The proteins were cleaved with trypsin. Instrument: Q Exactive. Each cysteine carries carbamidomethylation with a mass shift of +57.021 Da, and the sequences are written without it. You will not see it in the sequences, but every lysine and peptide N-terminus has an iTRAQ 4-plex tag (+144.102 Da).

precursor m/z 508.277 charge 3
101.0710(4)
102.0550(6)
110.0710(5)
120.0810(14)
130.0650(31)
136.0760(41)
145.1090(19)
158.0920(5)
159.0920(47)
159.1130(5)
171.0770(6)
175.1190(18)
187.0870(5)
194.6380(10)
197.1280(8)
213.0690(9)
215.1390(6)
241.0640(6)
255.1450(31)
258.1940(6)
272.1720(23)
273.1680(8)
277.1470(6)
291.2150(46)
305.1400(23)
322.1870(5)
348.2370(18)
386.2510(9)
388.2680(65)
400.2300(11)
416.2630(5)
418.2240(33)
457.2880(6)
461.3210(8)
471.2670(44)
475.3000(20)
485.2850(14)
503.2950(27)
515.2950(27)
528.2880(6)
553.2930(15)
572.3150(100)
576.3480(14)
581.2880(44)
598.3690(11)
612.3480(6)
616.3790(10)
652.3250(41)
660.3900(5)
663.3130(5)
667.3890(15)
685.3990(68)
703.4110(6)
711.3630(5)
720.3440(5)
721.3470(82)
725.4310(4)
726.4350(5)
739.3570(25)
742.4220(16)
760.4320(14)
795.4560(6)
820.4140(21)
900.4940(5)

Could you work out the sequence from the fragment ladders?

The neutral mass calculated from the precursor m/z 508.277 and charge 3+ is 1521.809 Da.

y ions, from the C-terminus, starting at water plus a proton (19.018):
y1 175.1190: +156.1012 = R
y2 272.1720: +97.0530 = P
y3 400.2300: +128.0580 = Q
y4 471.2670: +71.0370 = A
y5 572.3150: +101.0480 = T
y6 685.3990: +113.0840 = L/I
From the final y ion to the whole peptide (MH+): 837.42 = residues not identified by this step

b ladder as read from the N-terminus, with a proton (1.007) as the base:
b1 305.1400: +304.1327 = C(+57.02) with the terminal +144.10
b2 418.2240: +113.0840 = L/I
b3 581.2880: +163.0640 = Y
b4 652.3250: +71.0370 = A
b5 739.3570: +87.0320 = S

From b 739.3570, y 685.3990 and the neutral mass: 99.07 = V

Spectrum assigned to CLYASVLTAQPR (calc. 1521.810 Da). The steps do not tell L from I, so the letters chosen there are not shown by the ladders.

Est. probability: 99%
Ion assignments:
101.0710	Q immonium
136.0760	Y immonium
145.1090	intact tag
158.0920	y1-NH3
175.1190	y1
197.1280	LT-H2O internal
215.1390	LT internal
255.1450	y2-NH3
272.1720	y2
277.1470	a1
305.1400	b1
400.2300	y3
418.2240	b2
471.2670	y4
572.3150	y5
581.2880	b3
652.3250	b4
667.3890	y6-H2O
685.3990	y6
711.3630	a5
721.3470	b5-H2O
739.3570	b5
820.4140	b6-H2O